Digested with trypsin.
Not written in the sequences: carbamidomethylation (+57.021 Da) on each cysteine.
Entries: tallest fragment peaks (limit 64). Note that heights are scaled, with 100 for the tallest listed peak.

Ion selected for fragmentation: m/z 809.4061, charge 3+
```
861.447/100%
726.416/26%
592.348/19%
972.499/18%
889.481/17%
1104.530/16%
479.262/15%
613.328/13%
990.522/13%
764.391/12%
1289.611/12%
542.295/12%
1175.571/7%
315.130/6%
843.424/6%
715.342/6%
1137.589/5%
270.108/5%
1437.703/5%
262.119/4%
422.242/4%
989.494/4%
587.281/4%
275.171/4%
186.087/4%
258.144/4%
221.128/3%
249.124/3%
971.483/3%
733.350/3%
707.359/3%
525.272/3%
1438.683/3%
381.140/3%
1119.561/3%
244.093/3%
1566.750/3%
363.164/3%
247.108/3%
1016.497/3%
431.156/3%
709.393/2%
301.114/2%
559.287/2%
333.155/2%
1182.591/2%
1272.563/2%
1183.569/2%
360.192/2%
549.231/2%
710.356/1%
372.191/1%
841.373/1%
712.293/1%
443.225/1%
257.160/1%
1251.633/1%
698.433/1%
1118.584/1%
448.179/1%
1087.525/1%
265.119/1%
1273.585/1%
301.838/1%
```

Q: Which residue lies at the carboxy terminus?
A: Lysine, written K.

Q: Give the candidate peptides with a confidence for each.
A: KNEAVALYTFNADQPGDLGFQK, 0.99

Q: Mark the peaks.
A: NA internal = 186.087 | TF-CO internal = 221.128 | NE internal = 244.093 | YT-H2O internal = 247.108 | TF internal = 249.124 | y2-H2O = 257.160 | y2-NH3 = 258.144 | FN internal = 262.119 | YT internal = 265.119 | PGD internal = 270.108 | y2 = 275.171 | NAD internal = 301.114 | NEA internal = 315.130 | FNA internal = 333.155 | TFN internal = 363.164 | b3 = 372.191 | y3 = 422.242 | b4 = 443.225 | FNAD internal = 448.179 | y4 = 479.262 | b5-NH3 = 525.272 | b5 = 542.295 | PGDLGF internal = 587.281 | y5 = 592.348 | b6 = 613.328 | y6 = 707.359 | b7-NH3 = 709.393 | b13-H2O^2 = 710.356 | b7 = 726.416 | y7 = 764.391 | y8-H2O = 843.424 | y8 = 861.447 | b8 = 889.481 | y9-H2O = 971.483 | b9-H2O = 972.499 | y9 = 989.494 | b9 = 990.522 | y10-NH3 = 1087.525 | y10 = 1104.530 | b10 = 1137.589 | y11 = 1175.571 | b11 = 1251.633 | y12-NH3 = 1272.563 | y12 = 1289.611 | b13 = 1437.703